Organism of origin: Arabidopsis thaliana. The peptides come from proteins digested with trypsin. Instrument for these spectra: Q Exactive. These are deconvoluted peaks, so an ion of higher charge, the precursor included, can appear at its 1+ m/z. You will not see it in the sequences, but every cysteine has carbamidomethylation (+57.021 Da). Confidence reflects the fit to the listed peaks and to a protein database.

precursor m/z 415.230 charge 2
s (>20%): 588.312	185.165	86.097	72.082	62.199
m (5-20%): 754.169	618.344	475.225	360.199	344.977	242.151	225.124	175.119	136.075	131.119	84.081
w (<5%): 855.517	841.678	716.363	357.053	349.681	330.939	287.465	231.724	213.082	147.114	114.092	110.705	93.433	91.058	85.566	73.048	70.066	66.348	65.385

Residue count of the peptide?
Its length is 7 residues.

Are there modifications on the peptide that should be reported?
Negative.

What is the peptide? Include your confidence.
LQIDNAR
Match confidence: high
Not ruled out: none in contention

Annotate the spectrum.
86.097 imm(L/I), 175.119 y_1, 225.124 b_2-NH3, 242.151 b_2, 349.681 y_6-H2O++, 360.199 y_3, 475.225 y_4, 588.312 y_5, 716.363 y_6

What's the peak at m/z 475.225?
Peak m/z 475.225 -> y_4: the last 4 residues (DNAR), charge 1+.